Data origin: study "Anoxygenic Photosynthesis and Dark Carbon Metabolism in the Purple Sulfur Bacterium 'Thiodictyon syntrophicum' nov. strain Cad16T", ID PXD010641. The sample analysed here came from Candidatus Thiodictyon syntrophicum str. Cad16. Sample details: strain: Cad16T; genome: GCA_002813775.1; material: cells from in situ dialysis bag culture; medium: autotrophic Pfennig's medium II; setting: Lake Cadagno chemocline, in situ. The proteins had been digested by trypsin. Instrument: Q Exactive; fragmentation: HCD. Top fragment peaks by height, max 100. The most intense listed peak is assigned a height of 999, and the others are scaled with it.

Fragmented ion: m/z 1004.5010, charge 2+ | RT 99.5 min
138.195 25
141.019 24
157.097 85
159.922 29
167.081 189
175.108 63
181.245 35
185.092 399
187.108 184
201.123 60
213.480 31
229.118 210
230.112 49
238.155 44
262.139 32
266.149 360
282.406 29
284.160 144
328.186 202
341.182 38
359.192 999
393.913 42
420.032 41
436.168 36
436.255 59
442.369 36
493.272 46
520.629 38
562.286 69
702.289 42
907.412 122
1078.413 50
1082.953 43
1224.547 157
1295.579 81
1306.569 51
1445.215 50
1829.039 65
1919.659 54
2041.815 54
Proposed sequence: DLVYAESEVAM(ox)ALAGLPSVG (confidence 90%)
Mods: oxidation on M11 | Theoretical neutral mass: 2006.9871 Da | Explained intensity: 78% | Cleavages seen: 9 of 19 | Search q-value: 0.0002 | Protein: Tryptophan synthase beta chain (trpB, A0A2K8U3T7) | Protein positions: 434-453 | Order taken from the database: D1-L2, Y4-A5, E6-E8, V9-M11, L13-L16, V19-G20
Interpreted peaks:
  157.097 y2-H2O
  167.081 int. PS-H2O
  175.108 y2
  185.092 int. PS
  187.108 int. SV
  201.123 a2
  229.118 b2
  262.139 y3
  266.149 int. PSV-H2O
  284.160 int. PSV
  328.186 b3
  341.182 y4-H2O
  359.192 y4
  562.286 b5
  907.412 b8
  1224.547 b11
  1295.579 b12